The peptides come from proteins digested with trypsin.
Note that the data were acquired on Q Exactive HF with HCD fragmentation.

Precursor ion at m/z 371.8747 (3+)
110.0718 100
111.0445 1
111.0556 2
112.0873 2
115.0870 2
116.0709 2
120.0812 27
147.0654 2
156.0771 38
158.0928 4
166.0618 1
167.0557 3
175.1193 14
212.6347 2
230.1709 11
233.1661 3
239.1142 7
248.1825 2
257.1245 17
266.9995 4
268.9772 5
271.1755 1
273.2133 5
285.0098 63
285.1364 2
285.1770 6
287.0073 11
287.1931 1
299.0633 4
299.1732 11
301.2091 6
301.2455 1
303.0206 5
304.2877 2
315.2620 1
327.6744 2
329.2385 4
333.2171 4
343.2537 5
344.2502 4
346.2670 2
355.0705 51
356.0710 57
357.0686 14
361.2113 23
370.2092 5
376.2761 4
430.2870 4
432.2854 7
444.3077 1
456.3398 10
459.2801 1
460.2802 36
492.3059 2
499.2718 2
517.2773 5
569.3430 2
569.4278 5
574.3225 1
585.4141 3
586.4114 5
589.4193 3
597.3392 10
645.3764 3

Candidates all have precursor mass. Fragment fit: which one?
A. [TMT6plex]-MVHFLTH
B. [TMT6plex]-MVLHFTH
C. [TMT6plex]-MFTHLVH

Candidate A, [TMT6plex]-MVHFLTH.

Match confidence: 0.99
Identified fragments:
H immonium: 110.0718
y1: 156.0771
b2: 460.2802
F immonium: 120.0812
b1: 361.2113
y2: 257.1245
b3(2+): 299.1732
intact tag: 230.1709
b3: 597.3392
y2-H2O: 239.1142
a2: 432.2854
y4: 517.2773
y3: 370.2092
a1: 333.2171
internal HF: 285.1364
y4-H2O: 499.2718
y5(2+): 327.6744
a3: 569.3430